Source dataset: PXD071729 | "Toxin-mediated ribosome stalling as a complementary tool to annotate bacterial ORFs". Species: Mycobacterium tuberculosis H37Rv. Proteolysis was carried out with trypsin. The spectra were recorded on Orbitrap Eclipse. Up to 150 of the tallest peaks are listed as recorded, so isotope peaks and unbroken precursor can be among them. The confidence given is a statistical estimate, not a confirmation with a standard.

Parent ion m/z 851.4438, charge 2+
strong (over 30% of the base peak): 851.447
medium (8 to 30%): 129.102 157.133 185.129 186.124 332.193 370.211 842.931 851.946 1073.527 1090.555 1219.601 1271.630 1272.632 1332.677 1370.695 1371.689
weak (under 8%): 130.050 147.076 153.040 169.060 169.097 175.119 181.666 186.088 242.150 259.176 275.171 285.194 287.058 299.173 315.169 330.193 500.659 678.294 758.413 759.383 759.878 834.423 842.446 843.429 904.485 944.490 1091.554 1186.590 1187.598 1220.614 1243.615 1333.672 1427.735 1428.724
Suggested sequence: ALGQIEADRTSEVGKQ (prob. 99%)
PTMs: none
Calculated monoisotopic mass: 1700.8693 Da
Error: +2.2 ppm
Bonds covered: 10 of 15
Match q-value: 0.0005
Source protein: Polyketide synthase Pks13 (pks13, I6X8D2)
Residues: 1718-1733
Species: Mycobacterium tuberculosis
Fragment matches:
147.076: y1
275.171: y2
332.193: y3
904.485: y8
1090.555: y10
1219.601: y11
1332.677: y12
759.383: y14++
185.129: b2
242.150: b3
370.211: b4
1271.630: b12
1370.695: b13
1427.735: b14
130.050: y1-NH3
315.169: y3-NH3
1073.527: y10-NH3
157.133: a2
842.446: precursor-H2O++
842.931: precursor-NH3++
851.447: precursor++
186.088: int. GQ
186.124: int. GK
285.194: int. VGK
299.173: int. LGQ
759.878: y14++ iso1
843.429: precursor-NH3++ iso1
851.946: precursor++ iso1
1091.554: y10 iso1
1220.614: y11 iso1
1272.632: b12 iso1
1333.672: y12 iso1
1371.689: b13 iso1